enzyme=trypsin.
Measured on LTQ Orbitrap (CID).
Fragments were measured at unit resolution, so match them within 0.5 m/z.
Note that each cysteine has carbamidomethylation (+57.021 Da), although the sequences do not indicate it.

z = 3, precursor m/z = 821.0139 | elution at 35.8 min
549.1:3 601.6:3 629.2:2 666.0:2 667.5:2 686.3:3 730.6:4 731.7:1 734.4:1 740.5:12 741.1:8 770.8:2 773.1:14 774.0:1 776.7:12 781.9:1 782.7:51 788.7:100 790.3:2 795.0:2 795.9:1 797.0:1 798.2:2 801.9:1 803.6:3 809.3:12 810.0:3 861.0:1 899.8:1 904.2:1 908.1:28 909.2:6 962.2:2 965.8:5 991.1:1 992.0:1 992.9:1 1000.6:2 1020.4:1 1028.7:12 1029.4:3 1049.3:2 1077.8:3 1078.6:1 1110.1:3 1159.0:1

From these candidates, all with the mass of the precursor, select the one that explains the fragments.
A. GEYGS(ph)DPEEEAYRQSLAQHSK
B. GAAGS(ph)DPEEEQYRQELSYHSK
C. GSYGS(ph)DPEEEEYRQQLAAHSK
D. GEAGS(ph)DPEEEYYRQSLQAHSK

C (GSYGS(ph)DPEEEEYRQQLAAHSK).

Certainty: very likely, 90%
Identified fragments: 549.1 b6-98, 601.6 y10^2+, 666.0 y11^2+, 730.6 y12^2+, 740.5 y19-98^3+, 741.1 b13-98^2+, 773.1 y19^3+, 788.7 prec-98^3+, 795.0 y13^2+, 908.1 y15^2+, 1028.7 y18-98^2+, 1077.8 y18^2+, 1110.1 y19-98^2+